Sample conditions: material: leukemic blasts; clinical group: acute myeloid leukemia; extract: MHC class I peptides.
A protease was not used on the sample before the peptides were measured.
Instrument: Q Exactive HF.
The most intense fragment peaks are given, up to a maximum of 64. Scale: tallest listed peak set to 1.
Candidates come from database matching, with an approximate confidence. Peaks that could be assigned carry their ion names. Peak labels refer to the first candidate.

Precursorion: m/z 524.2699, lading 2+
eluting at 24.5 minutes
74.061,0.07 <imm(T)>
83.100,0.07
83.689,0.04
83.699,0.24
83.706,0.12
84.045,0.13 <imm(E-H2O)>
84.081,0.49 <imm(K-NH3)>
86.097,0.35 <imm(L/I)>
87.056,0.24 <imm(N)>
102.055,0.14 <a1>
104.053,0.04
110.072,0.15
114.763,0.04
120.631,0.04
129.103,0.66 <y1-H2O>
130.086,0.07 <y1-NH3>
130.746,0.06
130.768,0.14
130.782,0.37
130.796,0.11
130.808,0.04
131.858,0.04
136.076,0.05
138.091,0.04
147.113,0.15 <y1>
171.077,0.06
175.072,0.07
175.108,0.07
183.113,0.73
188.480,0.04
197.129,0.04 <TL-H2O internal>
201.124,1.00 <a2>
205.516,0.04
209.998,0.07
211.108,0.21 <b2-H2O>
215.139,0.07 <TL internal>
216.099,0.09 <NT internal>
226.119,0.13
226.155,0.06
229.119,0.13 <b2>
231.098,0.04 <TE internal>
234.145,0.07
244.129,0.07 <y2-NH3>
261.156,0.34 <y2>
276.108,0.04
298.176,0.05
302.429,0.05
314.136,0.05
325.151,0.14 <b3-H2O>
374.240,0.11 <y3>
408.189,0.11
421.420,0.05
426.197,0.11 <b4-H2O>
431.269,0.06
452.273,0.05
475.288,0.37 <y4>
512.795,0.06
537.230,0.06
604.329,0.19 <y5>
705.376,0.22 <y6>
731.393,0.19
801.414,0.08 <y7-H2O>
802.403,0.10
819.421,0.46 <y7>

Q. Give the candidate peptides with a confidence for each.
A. EVNTETLNK
Posterior probability: 99%